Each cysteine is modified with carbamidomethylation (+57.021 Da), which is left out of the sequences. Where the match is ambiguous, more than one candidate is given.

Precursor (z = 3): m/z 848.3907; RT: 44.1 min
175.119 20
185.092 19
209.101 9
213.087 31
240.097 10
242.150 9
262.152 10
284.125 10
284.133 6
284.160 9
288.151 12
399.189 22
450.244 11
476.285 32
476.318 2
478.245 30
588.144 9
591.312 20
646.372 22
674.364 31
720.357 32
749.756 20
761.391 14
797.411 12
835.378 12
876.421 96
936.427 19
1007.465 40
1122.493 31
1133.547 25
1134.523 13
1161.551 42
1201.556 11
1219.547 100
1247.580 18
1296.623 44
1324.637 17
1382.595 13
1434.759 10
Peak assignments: no assignments
Top hit: none found
Neutral mass: 2542.150 Da

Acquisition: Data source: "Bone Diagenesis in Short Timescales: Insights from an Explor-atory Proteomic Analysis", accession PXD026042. Derived from Rattus rattus. Bone decalcified in 10% formic acid; the insoluble pellet was extracted with guanidine hydrochloride, buffer-exchanged, reduced, alkylated, trypsin-digested and C18-desalted; nanoLC-MS/MS on a Q Exactive Plus with a top-10 DDA method. Recorded for this sample: material: limb bone; extract: acid-insoluble guanidine hydrochloride extract. The digestion used trypsin.